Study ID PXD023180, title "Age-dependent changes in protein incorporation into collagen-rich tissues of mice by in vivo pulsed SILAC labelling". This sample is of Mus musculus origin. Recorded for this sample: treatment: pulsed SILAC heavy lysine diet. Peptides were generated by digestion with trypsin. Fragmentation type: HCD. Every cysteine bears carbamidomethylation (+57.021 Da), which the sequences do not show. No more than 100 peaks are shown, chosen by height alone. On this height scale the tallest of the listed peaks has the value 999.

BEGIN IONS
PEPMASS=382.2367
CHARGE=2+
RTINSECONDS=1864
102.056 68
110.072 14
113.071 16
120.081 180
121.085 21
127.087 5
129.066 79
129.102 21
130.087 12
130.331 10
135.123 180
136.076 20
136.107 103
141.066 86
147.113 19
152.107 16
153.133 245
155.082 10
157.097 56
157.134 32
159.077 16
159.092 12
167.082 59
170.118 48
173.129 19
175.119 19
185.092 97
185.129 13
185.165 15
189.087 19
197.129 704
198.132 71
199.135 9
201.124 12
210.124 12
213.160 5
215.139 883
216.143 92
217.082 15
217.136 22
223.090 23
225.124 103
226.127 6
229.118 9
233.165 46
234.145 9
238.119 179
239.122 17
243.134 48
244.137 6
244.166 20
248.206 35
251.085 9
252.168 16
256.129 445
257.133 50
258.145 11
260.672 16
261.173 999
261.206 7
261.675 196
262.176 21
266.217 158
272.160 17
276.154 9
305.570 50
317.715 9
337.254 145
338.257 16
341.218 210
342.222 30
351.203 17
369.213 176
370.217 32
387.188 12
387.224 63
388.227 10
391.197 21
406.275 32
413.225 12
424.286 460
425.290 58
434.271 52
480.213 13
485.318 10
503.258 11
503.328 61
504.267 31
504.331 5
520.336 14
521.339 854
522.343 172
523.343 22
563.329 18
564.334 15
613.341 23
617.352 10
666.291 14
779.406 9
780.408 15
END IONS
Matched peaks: 102.056 = a1, 135.123 = y1-H2O, 136.107 = y1-NH3, 141.066 = int. SA-H2O, 153.133 = y1, 157.097 = int. PS-CO, 157.134 = int. AL-CO, 159.077 = int. SA, 167.082 = int. PS-H2O, 185.092 = int. PS, 185.129 = int. AL, 215.139 = a2, 216.143 = a2 isotope, 225.124 = b2-H2O, 226.127 = b2-H2O isotope, 238.119 = int. PSA-H2O, 239.122 = int. PSA-H2O isotope, 243.134 = b2, 244.137 = b2 isotope, 248.206 = y2-H2O, 252.168 = y5-H2O^2, 256.129 = int. PSA, 257.133 = int. PSA isotope, 261.173 = y5^2, 261.675 = y5^2 isotope, 262.176 = y5^2 2nd isotope, 266.217 = y2, 272.160 = int. SAL, 317.715 = y6^2, 337.254 = y3, 338.257 = y3 isotope, 369.213 = int. LPSA, 370.217 = int. LPSA isotope, 406.275 = y4-H2O, 424.286 = y4, 425.290 = y4 isotope, 503.328 = y5-H2O, 504.331 = y5-H2O isotope, 521.339 = y5, 522.343 = y5 isotope, 523.343 = y5 2nd isotope
Likeliest peptide: ELPSALK(+6.02)
Confidence in the match: 0.99
Other candidates: none in contention
Modifications: a heavy SILAC label on K7; Formula: C28[13C]6H60N8O11; Monoisotopic mass: 762.4583 Da; Error: +0.7 ppm; Intensity explained: 74%; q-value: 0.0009; Measured neutral mass: 762.459 Da